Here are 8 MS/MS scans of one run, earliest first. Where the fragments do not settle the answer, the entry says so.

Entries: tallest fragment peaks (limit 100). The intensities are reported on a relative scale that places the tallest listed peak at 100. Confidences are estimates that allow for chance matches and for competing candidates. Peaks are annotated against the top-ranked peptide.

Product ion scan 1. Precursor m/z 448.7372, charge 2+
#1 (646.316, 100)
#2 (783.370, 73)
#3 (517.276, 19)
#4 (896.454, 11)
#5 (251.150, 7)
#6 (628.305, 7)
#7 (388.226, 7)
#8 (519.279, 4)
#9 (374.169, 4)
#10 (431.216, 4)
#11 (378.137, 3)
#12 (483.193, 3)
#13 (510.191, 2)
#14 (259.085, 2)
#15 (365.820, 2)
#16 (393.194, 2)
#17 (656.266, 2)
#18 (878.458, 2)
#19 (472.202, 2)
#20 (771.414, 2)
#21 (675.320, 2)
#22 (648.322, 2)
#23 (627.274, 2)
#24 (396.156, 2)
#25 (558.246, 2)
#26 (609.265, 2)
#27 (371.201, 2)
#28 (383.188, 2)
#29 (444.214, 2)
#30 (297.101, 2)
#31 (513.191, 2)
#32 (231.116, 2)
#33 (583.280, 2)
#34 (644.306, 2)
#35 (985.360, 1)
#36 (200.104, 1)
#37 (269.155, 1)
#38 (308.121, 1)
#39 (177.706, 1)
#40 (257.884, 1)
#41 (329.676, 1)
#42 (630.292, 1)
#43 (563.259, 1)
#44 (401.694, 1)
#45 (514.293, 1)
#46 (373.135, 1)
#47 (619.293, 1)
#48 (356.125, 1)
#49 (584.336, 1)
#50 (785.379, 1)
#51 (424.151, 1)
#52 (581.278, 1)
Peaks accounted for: [(388.226, "y3 +NVR"), (517.276, "y4 +E"), (646.316, "y5 +E"), (783.370, "y6 +H"), (251.150, "b2 +LH"), (371.201, "y3-NH3"), (628.305, "y5-H2O"), (383.188, "y6-H2O++"), (896.454, "parent"), (373.135, "int. EEN"), (472.202, "int. EENV"), (510.191, "int. HEEN")]
Assignment: LHEENVR
Confidence: firm
Lower-ranked matches: n/a
Mass error: +9.7 ppm
Matched intensity: 76%
Source protein: Ribosomal RNA small subunit methyltransferase I (rsmI, A0A1M5TFI6)
Organism: Flavobacterium johnsoniae
Stretches of unproven order: N5-R7

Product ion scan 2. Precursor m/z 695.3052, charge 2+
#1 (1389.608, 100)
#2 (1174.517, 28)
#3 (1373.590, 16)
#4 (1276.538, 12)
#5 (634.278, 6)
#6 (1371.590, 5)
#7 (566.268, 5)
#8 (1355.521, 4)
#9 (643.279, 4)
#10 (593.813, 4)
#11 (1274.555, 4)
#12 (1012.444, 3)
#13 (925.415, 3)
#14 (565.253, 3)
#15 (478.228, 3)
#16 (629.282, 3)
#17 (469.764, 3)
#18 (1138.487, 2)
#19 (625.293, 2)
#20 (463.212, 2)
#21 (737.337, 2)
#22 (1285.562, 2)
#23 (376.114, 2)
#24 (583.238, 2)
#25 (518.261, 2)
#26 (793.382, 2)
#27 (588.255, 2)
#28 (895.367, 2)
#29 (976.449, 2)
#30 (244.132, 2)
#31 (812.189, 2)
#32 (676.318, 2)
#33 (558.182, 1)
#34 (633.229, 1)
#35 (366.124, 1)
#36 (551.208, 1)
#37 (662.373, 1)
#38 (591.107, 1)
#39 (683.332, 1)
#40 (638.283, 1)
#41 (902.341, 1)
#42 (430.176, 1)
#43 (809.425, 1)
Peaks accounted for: [(566.268, "y4"), (1174.517, "y9"), (638.283, "y10++ +T"), (629.282, "y10-H2O++"), (1389.608, "parent")]
Assignment: NTYSDDKNYNR
Confidence: good
Lower-ranked matches: n/a
Mass error: +0.1 ppm
Matched intensity: 55%
Source protein: Outer membrane protein beta-barrel family protein (SAMN05444388_11442, A0A1M5ULQ0)
Organism: Flavobacterium johnsoniae
Stretches of unproven order: Y3-K7, N8-R11

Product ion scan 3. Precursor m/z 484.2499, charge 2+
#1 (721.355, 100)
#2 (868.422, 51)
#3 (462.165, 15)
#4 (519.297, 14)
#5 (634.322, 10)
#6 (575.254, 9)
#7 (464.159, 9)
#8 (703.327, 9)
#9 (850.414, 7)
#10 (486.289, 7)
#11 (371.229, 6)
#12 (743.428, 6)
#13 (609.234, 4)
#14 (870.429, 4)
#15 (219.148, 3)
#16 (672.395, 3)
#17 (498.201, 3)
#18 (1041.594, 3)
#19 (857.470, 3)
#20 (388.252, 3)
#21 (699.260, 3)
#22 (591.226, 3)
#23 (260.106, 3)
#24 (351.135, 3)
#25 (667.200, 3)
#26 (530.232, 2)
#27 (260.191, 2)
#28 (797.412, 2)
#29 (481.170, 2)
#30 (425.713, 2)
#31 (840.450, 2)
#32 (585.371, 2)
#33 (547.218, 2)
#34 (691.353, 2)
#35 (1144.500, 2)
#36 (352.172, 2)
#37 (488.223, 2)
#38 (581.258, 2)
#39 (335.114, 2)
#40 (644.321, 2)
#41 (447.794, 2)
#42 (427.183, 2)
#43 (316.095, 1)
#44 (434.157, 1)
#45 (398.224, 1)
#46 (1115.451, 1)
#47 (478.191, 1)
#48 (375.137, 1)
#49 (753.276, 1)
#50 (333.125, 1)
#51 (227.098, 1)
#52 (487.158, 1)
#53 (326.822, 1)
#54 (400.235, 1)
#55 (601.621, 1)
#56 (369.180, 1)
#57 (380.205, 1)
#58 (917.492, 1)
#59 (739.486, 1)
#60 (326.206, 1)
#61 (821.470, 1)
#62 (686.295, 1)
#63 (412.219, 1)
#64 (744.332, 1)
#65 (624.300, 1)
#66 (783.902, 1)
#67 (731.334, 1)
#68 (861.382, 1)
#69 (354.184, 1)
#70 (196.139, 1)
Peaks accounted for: [(388.252, "y3 +QLK"), (519.297, "y4 +M"), (634.322, "y5 +D"), (721.355, "y6 +S"), (868.422, "y7 +F"), (371.229, "y3-NH3"), (352.172, "y6-H2O++"), (850.414, "y7-H2O"), (425.713, "y7-H2O++"), (219.148, "a2"), (260.106, "int. MQ"), (462.165, "int. SDMQ")]
Assignment: VFSDMQLK
Confidence: firm
Lower-ranked matches: n/a
Mass error: +0.8 ppm
Matched intensity: 62%
Stretches of unproven order: Q6-K8

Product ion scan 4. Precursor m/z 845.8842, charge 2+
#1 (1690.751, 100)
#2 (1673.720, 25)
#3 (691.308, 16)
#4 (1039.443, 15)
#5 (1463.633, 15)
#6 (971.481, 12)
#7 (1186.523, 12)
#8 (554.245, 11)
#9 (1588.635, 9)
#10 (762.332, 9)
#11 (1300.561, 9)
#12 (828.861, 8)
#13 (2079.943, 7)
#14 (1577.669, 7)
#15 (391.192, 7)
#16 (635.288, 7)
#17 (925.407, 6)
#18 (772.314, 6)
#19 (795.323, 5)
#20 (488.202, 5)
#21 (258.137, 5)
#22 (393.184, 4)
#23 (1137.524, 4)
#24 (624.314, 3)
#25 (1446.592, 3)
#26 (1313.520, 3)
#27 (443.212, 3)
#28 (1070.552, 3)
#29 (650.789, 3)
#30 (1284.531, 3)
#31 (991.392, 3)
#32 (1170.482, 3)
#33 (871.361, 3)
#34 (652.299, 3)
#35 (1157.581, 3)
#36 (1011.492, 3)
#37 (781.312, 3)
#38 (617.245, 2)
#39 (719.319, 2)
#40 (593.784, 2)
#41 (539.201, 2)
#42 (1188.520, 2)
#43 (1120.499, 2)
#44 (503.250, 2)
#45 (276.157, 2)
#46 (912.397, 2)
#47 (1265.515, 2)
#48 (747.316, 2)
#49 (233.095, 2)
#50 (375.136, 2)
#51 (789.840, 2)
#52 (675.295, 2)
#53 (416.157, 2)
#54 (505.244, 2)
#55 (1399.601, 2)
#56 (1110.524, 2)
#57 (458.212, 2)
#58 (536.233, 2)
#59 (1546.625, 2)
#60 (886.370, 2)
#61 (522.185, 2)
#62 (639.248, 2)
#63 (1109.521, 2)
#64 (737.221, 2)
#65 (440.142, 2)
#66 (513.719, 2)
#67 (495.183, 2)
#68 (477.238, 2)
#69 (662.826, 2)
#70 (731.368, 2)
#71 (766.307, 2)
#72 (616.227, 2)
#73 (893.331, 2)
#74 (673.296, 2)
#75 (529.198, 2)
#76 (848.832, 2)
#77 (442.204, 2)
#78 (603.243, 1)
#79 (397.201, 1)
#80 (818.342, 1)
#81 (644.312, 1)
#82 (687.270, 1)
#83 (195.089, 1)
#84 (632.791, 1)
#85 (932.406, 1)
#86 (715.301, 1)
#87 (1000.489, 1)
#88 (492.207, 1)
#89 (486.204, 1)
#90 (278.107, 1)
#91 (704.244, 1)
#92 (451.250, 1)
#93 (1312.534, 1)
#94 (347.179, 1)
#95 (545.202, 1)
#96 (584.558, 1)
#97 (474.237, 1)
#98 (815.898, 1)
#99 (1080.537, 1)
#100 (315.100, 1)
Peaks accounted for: [(276.157, "y2 +EK"), (554.245, "y4 +YD"), (691.308, "y5 +H"), (762.332, "y6 +A"), (925.407, "y7 +Y"), (1039.443, "y8 +N"), (1186.523, "y9 +F"), (1463.633, "y11 +YN"), (1577.669, "y12 +N"), (391.192, "b3 +LNY"), (505.244, "b4 +N"), (652.299, "b5 +F"), (1137.524, "b9"), (1300.561, "b10 +Y"), (650.789, "b10++"), (536.233, "y4-H2O"), (673.296, "y5-H2O"), (1446.592, "y11-NH3"), (635.288, "b5-NH3"), (912.397, "b7-NH3"), (1120.499, "b9-NH3"), (624.314, "a5"), (1109.521, "a9"), (1690.751, "parent"), (416.157, "int. HYD"), (545.202, "int. HYDE"), (1110.524, "a9 M+1")]
Assignment: LNYNFNYAHYDEK
Confidence: firm
Lower-ranked matches: n/a
Mass error: +6.8 ppm
Matched intensity: 55%
Source protein: TonB-linked outer membrane protein, SusC/RagA family (SAMN05444388_103166, A0A1M5KPX7)
Organism: Flavobacterium johnsoniae
Stretches of unproven order: E12-K13

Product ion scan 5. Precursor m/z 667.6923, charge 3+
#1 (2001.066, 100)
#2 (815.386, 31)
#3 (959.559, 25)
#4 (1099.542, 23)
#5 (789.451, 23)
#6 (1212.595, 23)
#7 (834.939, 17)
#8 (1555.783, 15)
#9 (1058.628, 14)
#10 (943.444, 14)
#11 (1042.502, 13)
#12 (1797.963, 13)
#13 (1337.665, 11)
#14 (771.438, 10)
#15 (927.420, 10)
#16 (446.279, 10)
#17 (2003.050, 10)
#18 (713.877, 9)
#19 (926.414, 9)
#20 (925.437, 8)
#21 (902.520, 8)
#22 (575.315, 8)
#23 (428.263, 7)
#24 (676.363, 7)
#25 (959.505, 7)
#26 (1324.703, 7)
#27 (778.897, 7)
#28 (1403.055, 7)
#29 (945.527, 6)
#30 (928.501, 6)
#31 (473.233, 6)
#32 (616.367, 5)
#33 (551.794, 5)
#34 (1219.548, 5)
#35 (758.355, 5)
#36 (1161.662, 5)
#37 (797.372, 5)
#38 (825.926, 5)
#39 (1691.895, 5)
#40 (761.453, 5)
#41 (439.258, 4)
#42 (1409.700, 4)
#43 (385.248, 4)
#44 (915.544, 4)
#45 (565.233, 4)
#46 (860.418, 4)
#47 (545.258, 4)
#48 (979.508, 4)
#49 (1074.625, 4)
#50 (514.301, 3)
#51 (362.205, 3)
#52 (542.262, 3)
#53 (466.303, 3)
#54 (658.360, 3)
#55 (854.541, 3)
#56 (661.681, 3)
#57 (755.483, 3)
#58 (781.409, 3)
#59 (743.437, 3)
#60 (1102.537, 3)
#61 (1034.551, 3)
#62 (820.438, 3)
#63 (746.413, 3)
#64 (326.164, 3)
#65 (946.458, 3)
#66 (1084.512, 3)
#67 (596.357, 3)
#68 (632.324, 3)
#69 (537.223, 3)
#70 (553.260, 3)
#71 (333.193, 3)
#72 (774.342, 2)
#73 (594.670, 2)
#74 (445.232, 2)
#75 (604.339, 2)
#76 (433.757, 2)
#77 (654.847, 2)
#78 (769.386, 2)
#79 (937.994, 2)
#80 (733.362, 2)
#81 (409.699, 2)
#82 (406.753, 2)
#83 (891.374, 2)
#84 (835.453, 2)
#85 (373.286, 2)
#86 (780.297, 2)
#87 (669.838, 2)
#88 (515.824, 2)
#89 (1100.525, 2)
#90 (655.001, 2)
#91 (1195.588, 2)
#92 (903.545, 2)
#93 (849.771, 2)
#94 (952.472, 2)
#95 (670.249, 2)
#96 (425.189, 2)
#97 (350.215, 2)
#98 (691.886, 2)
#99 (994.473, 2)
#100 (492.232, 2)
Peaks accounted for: [(362.205, "y3 +TNK"), (758.355, "y6 +MHQ"), (815.386, "y7 +G"), (943.444, "y8 +Q"), (1042.502, "y9 +V"), (1099.542, "y10 +G"), (1212.595, "y11 +I"), (713.877, "y13++ +TI"), (1555.783, "y14 +E"), (834.939, "y15++ +I"), (333.193, "b3 +FGK"), (446.279, "b4 +I"), (575.315, "b5 +E"), (676.363, "b6 +T"), (789.451, "b7 +I"), (902.520, "b8 +I"), (959.559, "b9 +G"), (1058.628, "b10 +V"), (820.438, "b15++"), (473.233, "y4-NH3"), (797.372, "y7-H2O"), (925.437, "y8-H2O"), (926.414, "y8-NH3"), (1195.588, "y11-NH3"), (654.847, "y12-NH3++"), (1409.700, "y13-NH3"), (769.386, "y14-H2O++"), (825.926, "y15-H2O++"), (428.263, "b4-H2O"), (658.360, "b6-H2O"), (771.438, "b7-H2O"), (761.453, "a7"), (661.681, "parent-H2O+++"), (2001.066, "parent"), (385.248, "int. TIIG"), (927.420, "y8-NH3 M+1")]
Assignment: FGKIETIIGVQGMHQTNK
Confidence: tentative
Lower-ranked matches: FGKIETILGVQGMHQTNK [tentative]

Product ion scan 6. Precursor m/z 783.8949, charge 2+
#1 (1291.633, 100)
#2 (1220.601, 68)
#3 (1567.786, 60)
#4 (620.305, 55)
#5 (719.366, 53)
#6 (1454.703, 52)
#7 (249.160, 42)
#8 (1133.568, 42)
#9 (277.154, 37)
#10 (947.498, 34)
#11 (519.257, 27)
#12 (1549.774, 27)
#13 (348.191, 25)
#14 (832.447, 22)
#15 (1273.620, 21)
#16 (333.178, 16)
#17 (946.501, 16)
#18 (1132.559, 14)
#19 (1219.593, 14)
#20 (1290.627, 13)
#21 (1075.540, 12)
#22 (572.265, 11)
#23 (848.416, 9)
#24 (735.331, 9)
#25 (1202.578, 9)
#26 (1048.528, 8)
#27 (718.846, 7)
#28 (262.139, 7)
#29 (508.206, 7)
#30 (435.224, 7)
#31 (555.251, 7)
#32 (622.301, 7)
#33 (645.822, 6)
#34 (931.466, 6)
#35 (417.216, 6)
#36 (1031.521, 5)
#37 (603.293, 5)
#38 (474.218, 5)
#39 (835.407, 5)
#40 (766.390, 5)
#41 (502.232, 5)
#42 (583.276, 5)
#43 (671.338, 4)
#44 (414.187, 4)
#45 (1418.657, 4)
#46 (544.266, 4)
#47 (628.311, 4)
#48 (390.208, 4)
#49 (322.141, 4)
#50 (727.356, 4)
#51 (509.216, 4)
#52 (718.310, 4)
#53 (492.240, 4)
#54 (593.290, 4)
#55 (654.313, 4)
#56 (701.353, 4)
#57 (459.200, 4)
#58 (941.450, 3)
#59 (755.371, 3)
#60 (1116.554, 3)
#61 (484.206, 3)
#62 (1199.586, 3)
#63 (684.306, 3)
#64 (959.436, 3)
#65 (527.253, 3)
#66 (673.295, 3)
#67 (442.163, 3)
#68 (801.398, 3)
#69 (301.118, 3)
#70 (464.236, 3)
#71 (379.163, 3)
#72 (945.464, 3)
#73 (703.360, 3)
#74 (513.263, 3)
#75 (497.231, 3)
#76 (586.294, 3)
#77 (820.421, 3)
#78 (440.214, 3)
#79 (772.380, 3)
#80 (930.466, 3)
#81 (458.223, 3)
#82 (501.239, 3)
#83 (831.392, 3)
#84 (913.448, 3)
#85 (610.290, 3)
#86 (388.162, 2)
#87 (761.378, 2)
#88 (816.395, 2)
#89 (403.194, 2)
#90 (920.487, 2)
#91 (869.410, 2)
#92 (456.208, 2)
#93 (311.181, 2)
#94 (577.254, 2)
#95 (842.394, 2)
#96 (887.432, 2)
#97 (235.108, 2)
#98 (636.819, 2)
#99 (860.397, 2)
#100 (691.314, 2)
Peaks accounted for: [(262.139, "y2 +DK"), (333.178, "y3 +A"), (519.257, "y4 +W"), (620.305, "y5 +T"), (719.366, "y6 +V"), (832.447, "y7 +L"), (946.501, "y8 +N"), (1075.540, "y9 +E"), (1132.559, "y10 +G"), (1219.593, "y11 +S"), (610.290, "y11++"), (1290.627, "y12 +A"), (645.822, "y12++"), (727.356, "y13++ +Y"), (277.154, "b2 +IY"), (348.191, "b3 +A"), (435.224, "b4 +S"), (492.240, "b5 +G"), (735.331, "b7 +EN"), (848.416, "b8 +L"), (947.498, "b9 +V"), (1048.528, "b10 +T"), (501.239, "y4-H2O"), (502.232, "y4-NH3"), (701.353, "y6-H2O"), (1202.578, "y11-NH3"), (1273.620, "y12-NH3"), (636.819, "y12-H2O++"), (718.846, "y13-NH3++"), (417.216, "b4-H2O"), (718.310, "b7-NH3"), (831.392, "b8-NH3"), (930.466, "b9-NH3"), (1031.521, "b10-NH3"), (249.160, "a2"), (820.421, "a8"), (235.108, "int. YA"), (322.141, "int. YAS"), (379.163, "int. YASG")]
Assignment: IYASGENLVTWADK
Confidence: firm
Lower-ranked matches: n/a
Mass error: +1.7 ppm
Matched intensity: 49%
Stretches of unproven order: D13-K14

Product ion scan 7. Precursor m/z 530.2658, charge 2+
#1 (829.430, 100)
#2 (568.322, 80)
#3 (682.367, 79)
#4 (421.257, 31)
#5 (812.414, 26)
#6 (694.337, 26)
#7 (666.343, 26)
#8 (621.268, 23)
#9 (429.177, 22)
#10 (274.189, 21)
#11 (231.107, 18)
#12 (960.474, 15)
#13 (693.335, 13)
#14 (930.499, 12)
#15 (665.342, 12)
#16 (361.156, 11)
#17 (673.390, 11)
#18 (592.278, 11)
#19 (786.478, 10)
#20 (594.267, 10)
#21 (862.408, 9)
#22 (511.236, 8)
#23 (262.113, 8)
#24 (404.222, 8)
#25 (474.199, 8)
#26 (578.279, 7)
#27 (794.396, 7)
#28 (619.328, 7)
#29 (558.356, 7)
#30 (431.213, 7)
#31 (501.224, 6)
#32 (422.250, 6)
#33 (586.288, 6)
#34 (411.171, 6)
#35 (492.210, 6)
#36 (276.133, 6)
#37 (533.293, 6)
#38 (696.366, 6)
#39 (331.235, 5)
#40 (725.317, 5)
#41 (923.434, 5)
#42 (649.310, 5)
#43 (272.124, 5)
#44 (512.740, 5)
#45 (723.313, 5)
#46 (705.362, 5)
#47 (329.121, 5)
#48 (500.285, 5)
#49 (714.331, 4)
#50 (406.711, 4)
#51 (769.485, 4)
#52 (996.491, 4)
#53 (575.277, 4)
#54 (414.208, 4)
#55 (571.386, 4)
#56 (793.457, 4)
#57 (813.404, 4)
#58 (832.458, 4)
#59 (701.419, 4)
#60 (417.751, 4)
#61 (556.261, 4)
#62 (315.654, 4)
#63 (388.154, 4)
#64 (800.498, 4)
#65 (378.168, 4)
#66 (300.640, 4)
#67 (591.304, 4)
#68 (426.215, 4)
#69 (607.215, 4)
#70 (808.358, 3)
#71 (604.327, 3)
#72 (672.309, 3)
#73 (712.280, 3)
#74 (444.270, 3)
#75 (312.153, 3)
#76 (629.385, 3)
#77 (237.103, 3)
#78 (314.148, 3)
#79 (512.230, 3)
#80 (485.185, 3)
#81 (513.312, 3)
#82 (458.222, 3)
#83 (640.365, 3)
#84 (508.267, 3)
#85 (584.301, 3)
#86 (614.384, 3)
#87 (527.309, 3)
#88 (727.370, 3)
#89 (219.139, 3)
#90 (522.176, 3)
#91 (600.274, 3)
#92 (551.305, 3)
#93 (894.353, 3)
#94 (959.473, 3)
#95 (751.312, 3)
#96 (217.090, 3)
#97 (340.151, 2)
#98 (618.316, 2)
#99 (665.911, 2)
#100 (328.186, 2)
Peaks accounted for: [(274.189, "y2 +VR"), (421.257, "y3 +F"), (568.322, "y4 +F"), (682.367, "y5 +N"), (829.430, "y6 +F"), (930.499, "y7 +T"), (378.168, "b3 +ETF"), (492.210, "b4 +N"), (404.222, "y3-NH3"), (551.305, "y4-NH3"), (665.342, "y5-NH3"), (812.414, "y6-NH3"), (406.711, "y6-NH3++"), (474.199, "b4-H2O"), (621.268, "b5-H2O"), (556.261, "int. FNFF")]
Assignment: ETFNFFVR
Confidence: firm
Lower-ranked matches: n/a
Mass error: -1.4 ppm
Matched intensity: 46%
Source protein: Magnesium transport protein CorA (corA, A0A1M5M5I4)
Organism: Flavobacterium johnsoniae
Stretches of unproven order: V7-R8

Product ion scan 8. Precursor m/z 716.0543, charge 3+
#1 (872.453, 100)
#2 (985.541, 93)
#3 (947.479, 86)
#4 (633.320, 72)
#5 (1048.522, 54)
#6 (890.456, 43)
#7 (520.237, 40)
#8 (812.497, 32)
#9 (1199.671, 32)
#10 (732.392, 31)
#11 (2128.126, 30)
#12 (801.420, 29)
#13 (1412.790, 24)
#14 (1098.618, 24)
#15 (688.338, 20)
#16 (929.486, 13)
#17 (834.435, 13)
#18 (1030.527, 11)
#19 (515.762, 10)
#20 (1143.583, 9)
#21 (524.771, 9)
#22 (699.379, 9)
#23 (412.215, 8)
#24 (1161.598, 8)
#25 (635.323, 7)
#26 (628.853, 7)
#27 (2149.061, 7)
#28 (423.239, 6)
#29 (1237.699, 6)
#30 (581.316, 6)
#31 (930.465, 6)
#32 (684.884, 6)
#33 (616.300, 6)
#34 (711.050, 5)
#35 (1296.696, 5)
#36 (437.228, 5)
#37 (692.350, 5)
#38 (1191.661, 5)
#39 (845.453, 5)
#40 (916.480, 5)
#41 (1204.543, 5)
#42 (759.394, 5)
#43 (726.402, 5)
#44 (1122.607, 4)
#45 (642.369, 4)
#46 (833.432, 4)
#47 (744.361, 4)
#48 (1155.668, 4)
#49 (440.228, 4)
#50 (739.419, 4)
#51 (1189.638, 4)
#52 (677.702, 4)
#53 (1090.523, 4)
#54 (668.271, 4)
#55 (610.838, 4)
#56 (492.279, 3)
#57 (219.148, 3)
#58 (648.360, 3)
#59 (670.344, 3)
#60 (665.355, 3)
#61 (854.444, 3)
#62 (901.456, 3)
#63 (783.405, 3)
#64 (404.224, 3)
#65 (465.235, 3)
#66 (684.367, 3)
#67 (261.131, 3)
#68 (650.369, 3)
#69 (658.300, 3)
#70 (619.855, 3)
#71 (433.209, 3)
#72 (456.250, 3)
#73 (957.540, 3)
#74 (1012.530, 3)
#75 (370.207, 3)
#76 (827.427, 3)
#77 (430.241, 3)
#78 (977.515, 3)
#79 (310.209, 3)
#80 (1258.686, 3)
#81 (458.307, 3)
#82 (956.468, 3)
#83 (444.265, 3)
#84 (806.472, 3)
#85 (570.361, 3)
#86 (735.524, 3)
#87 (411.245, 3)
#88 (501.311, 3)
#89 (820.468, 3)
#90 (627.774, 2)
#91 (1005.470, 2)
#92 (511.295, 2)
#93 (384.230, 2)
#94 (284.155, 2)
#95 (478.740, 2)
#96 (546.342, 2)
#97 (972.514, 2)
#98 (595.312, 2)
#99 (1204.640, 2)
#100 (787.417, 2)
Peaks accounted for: [(433.209, "y3 +EER"), (520.237, "y4 +S"), (633.320, "y5 +I"), (732.392, "y6 +V"), (833.432, "y7 +T"), (890.456, "y8 +G"), (947.479, "y9 +G"), (1048.522, "y10 +T"), (524.771, "y10++"), (1161.598, "y11 +L"), (581.316, "y11++"), (787.417, "y15++"), (444.265, "b4"), (688.338, "b6 +ED"), (801.420, "b7 +I"), (872.453, "b8 +A"), (985.541, "b9 +I"), (1098.618, "b10 +L"), (1199.671, "b11 +T"), (628.853, "b12++ +G"), (616.300, "y5-NH3"), (437.228, "y8-NH3++"), (929.486, "y9-H2O"), (930.465, "y9-NH3"), (465.235, "y9-H2O++"), (1030.527, "y10-H2O"), (515.762, "y10-H2O++"), (1143.583, "y11-H2O"), (783.405, "b7-H2O"), (854.444, "b8-H2O"), (619.855, "b12-H2O++"), (1296.696, "b13-NH3"), (648.360, "b13-H2O++"), (699.379, "b14-NH3++"), (977.515, "b19-H2O++"), (957.540, "a9")]
Assignment: KAMLEDIAILTGGTVISEER
Confidence: firm
Lower-ranked matches: n/a
Mass error: +2.8 ppm
Matched intensity: 70%
Source protein: Chaperonin GroEL (groEL, A5FIV1)
Organism: Flavobacterium johnsoniae
Stretches of unproven order: K1-L4, E18-R20

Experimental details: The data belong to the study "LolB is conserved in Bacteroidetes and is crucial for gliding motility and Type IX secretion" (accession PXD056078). Taxon: Flavobacterium johnsoniae. Digest: trypsin. Instrument: timsTOF Pro.